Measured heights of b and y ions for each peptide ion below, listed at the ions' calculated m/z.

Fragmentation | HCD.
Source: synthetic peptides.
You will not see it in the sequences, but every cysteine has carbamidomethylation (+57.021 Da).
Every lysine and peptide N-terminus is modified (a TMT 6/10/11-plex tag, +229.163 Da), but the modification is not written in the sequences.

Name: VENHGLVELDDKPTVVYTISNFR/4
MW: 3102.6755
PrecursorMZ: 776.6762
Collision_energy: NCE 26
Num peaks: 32
355.195 263 b4^2
383.706 999 b5^2
440.248 946 b6^2
489.782 579 b7^2
523.262 105 y4
554.303 631 b8^2
572.324 105 b3
603.337 473 b12^3
610.845 210 b9^2
636.346 105 y5
648.851 53 y11^2
668.359 158 b10^2
669.370 105 b14^3
702.393 210 b15^3
709.383 105 b4
725.872 158 b11^2
735.416 315 b16^3
737.394 210 y6
789.770 105 b17^3
827.480 315 y12^2
884.993 158 y13^2
900.457 210 y7
904.501 158 b12^2
942.507 315 y14^2
999.049 315 y15^2
999.526 368 y8
1063.570 526 y16^2
1102.620 53 b16^2
1113.104 473 y17^2
1169.646 105 y18^2
1198.157 158 y19^2
1296.695 105 y11

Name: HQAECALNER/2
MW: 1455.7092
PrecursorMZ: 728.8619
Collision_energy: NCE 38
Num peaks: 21
175.119 869 y1
304.162 150 y2
367.229 999 b1
428.203 490 b5^2
463.721 350 b6^2
495.288 569 b2
520.263 80 b7^2
531.289 90 y4
566.325 250 b3
602.326 150 y5
641.806 70 b9^2
695.367 400 b4
762.356 420 y6
855.398 270 b5
891.399 290 y7
926.435 430 b6
962.436 689 y8
1039.519 280 b7
1090.495 859 y9
1153.562 110 b8
1282.605 320 b9

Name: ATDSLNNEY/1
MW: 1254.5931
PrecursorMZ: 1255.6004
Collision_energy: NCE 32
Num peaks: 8
301.207 220 b1
402.255 130 b2
517.282 999 b3
604.314 569 b4
717.398 300 b5
831.441 360 b6
945.484 310 b7
1074.526 260 b8

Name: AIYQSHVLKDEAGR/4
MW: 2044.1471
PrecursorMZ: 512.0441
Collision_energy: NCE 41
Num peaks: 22
175.119 250 y1
232.140 40 y2
301.207 480 b1
303.178 260 y3
414.291 999 b2
418.577 50 y9^3
432.220 420 y4
452.756 210 y6^2
465.256 90 b6^2
509.298 689 y7^2
514.790 30 b7^2
547.247 130 y5
558.832 709 y8^2
577.355 699 b3
627.362 170 y9^2
670.878 160 y10^2
705.413 500 b4
734.907 20 y11^2
792.445 420 b5
816.439 40 y12^2
904.505 30 y6
1017.589 50 y7

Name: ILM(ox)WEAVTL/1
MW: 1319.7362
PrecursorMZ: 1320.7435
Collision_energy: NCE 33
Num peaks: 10
233.150 29 y2
343.254 885 b1
456.338 999 b2
603.374 557 b3
718.377 14 y6
789.453 243 b4
918.496 642 b5
989.533 785 b6
1088.601 500 b7
1189.649 157 b8

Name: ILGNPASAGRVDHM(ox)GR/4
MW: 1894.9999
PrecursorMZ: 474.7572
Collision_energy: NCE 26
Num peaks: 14
258.621 10 y4^2
343.254 60 b1
367.845 20 y10^3
423.875 400 y12^3
456.338 80 b2
472.230 80 y8^2
507.749 120 y9^2
513.360 180 b3
516.235 60 y4
551.265 999 y10^2
586.783 300 y11^2
627.403 819 b4
635.309 230 y12^2
690.893 10 b12^2

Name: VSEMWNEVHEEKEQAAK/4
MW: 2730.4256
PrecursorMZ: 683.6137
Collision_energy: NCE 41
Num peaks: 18
329.239 260 b1
376.276 240 y1
416.271 230 b2
447.313 160 y2
518.350 140 y3
545.313 999 b3
566.858 30 y6^2
631.379 40 y7^2
646.409 80 y4
676.354 659 b4
695.901 80 y8^2
764.430 40 y9^2
775.451 60 y5
862.433 180 b5
976.476 180 b6
1105.519 120 b7
1204.587 30 b8
1261.752 10 y7

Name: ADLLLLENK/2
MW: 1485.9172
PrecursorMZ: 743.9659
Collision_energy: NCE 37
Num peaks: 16
301.207 160 b1
376.276 250 y1
416.234 999 b2
490.319 410 y2
529.318 549 b3
619.361 350 y3
642.402 749 b4
732.445 480 y4
755.486 619 b5
845.529 440 y5
868.570 320 b6
958.613 230 y6
997.613 250 b7
1071.698 260 y7
1111.656 80 b8
1186.724 130 y8

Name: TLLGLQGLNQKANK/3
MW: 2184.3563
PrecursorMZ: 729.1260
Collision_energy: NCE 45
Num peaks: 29
331.218 999 b1
376.276 290 y1
444.302 849 b2
459.810 40 y4^2
490.319 280 y2
523.840 40 y5^2
557.386 470 b3
561.356 390 y3
580.861 60 y6^2
614.407 859 b4
637.403 10 y7^2
665.914 50 y8^2
727.492 320 b5
729.943 20 y9^2
813.011 20 b11^2
814.996 30 y11^2
855.550 240 b6
871.538 50 y12^2
912.572 230 b7
918.614 90 y4
1025.656 80 b8
1046.672 30 y5
1139.699 100 b9
1160.715 80 y6
1267.757 70 b10
1273.799 20 y7
1330.821 60 y8
1458.879 20 y9
1628.985 20 y11

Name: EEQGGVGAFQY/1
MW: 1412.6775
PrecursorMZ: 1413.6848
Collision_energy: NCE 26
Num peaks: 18
310.140 20 y2
359.213 80 b1
457.208 20 y3
488.255 190 b2
585.267 10 y5
616.314 390 b3
673.335 220 b4
684.335 10 y6
730.357 300 b5
741.357 20 y7
798.378 40 y8
829.425 889 b6
886.447 390 b7
926.437 60 y9
957.484 899 b8
1055.479 50 y10
1104.552 849 b9
1232.611 999 b10

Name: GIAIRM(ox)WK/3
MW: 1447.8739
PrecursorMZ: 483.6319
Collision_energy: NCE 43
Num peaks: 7
287.192 187 b1
370.753 340 b5^2
376.276 582 y1
400.276 472 b2
471.313 999 b3
562.355 318 y2
584.397 252 b4

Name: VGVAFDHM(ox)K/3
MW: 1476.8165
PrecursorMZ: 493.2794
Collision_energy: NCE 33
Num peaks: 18
329.239 80 b1
330.689 260 y3^2
376.276 480 y1
386.260 90 b2
388.202 60 y4^2
461.736 30 y5^2
478.264 350 b7^2
485.328 300 b3
497.255 20 y6^2
523.311 240 y2
551.781 40 b8^2
556.366 509 b4
575.300 20 y8^2
660.370 70 y3
703.434 150 b5
775.397 20 y4
818.461 999 b6
955.520 20 b7

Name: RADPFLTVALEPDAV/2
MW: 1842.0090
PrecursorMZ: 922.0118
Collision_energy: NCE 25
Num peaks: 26
189.123 30 y2
304.150 20 y3
386.271 10 b1
401.203 899 y4
457.308 20 b2
515.798 60 b7^2
530.246 90 y5
565.332 110 b8^2
572.335 589 b3
600.851 280 b9^2
657.393 260 b10^2
714.367 40 y7
721.914 999 b11^2
770.440 30 b12^2
813.435 30 y8
816.457 20 b5
827.954 420 b13^2
863.472 260 b14^2
914.483 20 y9
929.541 80 b6
1030.588 40 b7
1129.657 80 b8
1200.694 70 b9
1271.688 70 y12
1313.778 110 b10
1442.820 360 b11

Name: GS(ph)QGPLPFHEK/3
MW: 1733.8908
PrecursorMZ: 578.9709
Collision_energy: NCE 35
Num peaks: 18
287.192 30 b1
321.692 999 y3^2
376.276 569 y1
395.226 150 y4^2
443.753 829 y5^2
454.190 60 b2
505.318 789 y2
548.821 60 y7^2
577.332 40 y8^2
582.249 20 b3
615.797 20 b9^2
639.270 649 b4
642.377 599 y3
736.323 30 b5
789.446 260 y4
849.407 380 b6
886.498 410 y5
1093.528 40 b8